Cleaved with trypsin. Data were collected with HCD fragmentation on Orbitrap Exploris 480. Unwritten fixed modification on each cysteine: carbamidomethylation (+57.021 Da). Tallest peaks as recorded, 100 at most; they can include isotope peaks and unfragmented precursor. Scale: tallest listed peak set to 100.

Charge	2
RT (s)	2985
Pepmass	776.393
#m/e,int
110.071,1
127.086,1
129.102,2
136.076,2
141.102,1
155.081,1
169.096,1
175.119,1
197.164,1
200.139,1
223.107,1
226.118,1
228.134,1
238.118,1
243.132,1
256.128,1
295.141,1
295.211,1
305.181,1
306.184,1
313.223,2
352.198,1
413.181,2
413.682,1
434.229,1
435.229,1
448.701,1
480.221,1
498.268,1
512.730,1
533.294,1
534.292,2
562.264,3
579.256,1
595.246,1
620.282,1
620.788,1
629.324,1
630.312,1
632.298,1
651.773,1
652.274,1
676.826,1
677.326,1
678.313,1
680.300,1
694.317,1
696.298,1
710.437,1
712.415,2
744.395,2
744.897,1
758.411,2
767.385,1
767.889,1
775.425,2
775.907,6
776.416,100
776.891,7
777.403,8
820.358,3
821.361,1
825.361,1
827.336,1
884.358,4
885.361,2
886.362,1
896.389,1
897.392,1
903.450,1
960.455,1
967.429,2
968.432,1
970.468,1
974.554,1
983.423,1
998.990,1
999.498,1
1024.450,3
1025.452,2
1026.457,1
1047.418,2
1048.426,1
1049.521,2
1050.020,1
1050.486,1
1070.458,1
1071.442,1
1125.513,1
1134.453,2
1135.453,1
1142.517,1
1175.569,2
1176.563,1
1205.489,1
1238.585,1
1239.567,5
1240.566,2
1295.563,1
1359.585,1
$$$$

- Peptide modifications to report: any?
  Yes, the peptide bears oxidation on M11.

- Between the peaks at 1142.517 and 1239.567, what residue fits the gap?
  The observed gap, 97.050, agrees with the residue mass of proline (P), 97.053.

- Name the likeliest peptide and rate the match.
  KALPGDYIATM(ox)EAR
Probability: 99%

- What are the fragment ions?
  1239.567 y11
744.395 p-CH4SO(2+)
1175.569 y11-CH4SO
313.223 b3
1240.566 y11 M+1
136.076 immonium Y
200.139 b2
744.897 p-CH4SO(2+) M+1
676.826 y12(2+)
620.282 y11(2+)
295.211 b3-H2O
1176.563 y11-CH4SO M+1
175.119 y1
767.385 p-H2O(2+)
620.788 y11(2+) M+1
767.889 p-H2O(2+) M+1
677.326 y12(2+) M+1
1142.517 y10
970.468 y8
694.317 y6
Further peaks fit a co-eluting peptide: TLHPDNM(ox)AAGPASYGMTDTM(ox)GR, 3+, precursor 776.00. Ions: b3 352.198, y4 480.221, y5 595.246, y6 696.298, y7 827.336, y8 884.358, b8 896.389, b9 967.429, b10 1024.450, y9 1047.418, y10 1134.453, y11 1205.489